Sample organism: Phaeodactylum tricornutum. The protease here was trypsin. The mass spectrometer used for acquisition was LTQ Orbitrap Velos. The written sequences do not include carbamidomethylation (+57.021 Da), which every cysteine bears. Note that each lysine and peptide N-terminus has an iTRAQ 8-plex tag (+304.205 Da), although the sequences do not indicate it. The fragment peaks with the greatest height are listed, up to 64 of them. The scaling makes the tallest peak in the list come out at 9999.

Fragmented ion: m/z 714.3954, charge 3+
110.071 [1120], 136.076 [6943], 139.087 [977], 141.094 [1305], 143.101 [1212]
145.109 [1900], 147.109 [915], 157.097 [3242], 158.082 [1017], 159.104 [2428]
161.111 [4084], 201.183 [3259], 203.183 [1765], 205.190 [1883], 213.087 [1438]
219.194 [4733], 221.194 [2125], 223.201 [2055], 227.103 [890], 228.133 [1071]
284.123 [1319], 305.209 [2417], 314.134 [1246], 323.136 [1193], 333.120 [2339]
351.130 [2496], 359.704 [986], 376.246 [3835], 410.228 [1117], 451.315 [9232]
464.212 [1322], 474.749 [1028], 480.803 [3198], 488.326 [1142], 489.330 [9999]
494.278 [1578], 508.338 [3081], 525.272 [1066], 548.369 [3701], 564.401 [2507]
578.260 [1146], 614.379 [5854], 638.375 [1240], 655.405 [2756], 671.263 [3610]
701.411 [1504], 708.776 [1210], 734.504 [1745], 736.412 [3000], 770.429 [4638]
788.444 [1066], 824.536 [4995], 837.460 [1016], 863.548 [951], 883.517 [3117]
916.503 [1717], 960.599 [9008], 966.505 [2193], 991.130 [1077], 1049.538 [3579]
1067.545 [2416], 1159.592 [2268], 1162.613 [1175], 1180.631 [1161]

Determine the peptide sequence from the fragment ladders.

The 3+ precursor ion, m/z 714.3954, has neutral mass 2140.164 Da.

Beginning at water plus a proton (19.018), read the y ions from the C-terminus:
y1 451.315: +432.297 = K(+304.21)
y2 508.338: +57.023 = G
y3 655.405: +147.067 = F
y4 770.429: +115.024 = D
y5 883.517: +113.088 = L/I
Going from the last y ion to the whole peptide (MH+): 1257.65 = a gap that this step does not resolve

Here is the b series, read from the N-terminus and starting from a proton (1.007):
b1 376.246: +375.239 = A with the terminal +304.21
b2 489.330: +113.084 = L/I
b4 701.411: +212.081 = possibly D + P (order not shown)
b5 788.444: +87.033 = S
b6 916.503: +128.059 = Q
b8 1159.592: +243.089 = possibly D + Q, or E + N, or G + W (order not shown)

The complement of y 883.517 lies 99.07 from b 1159.592: V

What the steps support is AL<gap 212.081>SQ<gap 243.089>VLDFGK; they leave the rest open. Read L as L or I.

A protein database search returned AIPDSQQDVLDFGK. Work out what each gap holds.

PD weighs 212.080, for the gap of 212.081.
QD weighs 243.086, for the gap of 243.089.
Whole peptide: calculated 2140.163 Da, measured 2140.164.

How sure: 99%
Peak identities:
tag ion	305.21
b1+	376.25
y1+	451.32
b2+	489.33
y2+	508.34
y3-NH3+	638.38
y3+	655.41
PDSQQD internal	671.26
b4+	701.41
y4+	770.43
b5+	788.44
y5+	883.52
b6+	916.50
b8+	1159.59